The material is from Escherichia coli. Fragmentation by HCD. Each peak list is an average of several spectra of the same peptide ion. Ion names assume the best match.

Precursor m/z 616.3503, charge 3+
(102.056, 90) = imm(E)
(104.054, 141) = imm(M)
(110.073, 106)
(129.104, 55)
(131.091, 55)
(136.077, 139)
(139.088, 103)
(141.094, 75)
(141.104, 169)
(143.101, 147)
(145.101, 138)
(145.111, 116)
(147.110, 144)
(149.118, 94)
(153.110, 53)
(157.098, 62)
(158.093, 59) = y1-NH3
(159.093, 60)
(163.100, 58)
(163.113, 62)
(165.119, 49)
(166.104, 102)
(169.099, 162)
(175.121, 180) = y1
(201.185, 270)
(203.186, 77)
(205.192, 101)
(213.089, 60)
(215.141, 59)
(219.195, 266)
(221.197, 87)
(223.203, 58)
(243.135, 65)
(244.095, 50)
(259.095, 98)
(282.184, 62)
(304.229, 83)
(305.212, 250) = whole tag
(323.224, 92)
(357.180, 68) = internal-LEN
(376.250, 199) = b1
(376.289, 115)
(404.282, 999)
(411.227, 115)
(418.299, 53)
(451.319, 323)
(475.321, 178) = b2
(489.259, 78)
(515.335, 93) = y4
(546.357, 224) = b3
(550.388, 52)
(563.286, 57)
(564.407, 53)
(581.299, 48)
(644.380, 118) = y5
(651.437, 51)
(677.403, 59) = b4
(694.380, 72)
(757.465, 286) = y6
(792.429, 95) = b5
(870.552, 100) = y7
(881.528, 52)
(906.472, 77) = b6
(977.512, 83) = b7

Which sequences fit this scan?
[+304.2054]-AVAMDNAILENILR 0.99

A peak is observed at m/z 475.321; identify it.
You are looking at b2 at m/z 475.321, which corresponds to the first 2 residues (AV), charge 1+.

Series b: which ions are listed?
b1, b2, b3, b4, b5, b6 and b7.

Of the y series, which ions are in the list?
y1, y4, y5, y6 and y7.

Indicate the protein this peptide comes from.
Glutaminase 2 (glsA2, P0A6W0), residues 2 to 15.